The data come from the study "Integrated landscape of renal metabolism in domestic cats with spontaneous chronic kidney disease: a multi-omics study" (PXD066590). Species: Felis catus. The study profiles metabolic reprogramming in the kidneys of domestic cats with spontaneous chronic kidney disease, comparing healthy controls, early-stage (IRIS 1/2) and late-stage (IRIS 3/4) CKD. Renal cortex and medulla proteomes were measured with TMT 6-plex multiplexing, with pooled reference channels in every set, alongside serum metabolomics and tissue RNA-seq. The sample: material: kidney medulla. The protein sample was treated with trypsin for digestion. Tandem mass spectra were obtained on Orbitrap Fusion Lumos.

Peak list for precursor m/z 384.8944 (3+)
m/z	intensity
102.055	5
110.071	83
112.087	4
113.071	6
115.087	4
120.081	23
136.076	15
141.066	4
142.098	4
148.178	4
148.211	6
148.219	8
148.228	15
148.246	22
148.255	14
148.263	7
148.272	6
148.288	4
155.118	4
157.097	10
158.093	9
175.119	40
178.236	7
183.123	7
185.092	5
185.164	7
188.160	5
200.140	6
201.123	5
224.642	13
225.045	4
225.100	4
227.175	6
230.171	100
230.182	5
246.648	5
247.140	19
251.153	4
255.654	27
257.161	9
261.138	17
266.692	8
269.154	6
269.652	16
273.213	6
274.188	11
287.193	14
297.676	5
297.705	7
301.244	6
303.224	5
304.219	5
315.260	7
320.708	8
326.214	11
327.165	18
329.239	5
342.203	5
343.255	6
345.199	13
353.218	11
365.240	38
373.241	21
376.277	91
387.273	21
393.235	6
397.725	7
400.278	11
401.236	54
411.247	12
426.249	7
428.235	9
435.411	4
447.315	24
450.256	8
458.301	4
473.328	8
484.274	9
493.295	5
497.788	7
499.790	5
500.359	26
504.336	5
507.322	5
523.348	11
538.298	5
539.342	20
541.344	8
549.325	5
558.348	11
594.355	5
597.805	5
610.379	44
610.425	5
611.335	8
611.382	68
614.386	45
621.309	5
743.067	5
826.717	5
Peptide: [TMT6plex]-GNHDILVR
Est. probability: 0.99
Modified residues: a TMT 6/10/11-plex tag on the N-terminus | Elemental formula: C47[13C]4H86N15[15N]O14 | Error: -0.0 ppm | Observed mass: 1151.661 Da | Stretches of unproven order: none
Peaks accounted for:
| m/z | ion |
|---|---|
| 230.171 | intact tag |
| 110.071 | H immonium |
| 401.236 | b(2) |
| 175.119 | y(1) |
| 500.359 | y(4) |
| 373.241 | a(2) |
| 387.273 | y(3) |
| 327.165 | b(4)(2+) |
| 261.138 | b(3)-17(2+) |
| 269.652 | b(3)(2+) |
| 287.193 | b(1) |
| 274.188 | y(2) |
| 158.093 | y(1)-17 |
| 257.161 | y(2)-17 |
| 538.298 | b(3) |
| 342.203 | internal DIL |
| 112.087 | R-17 immonium |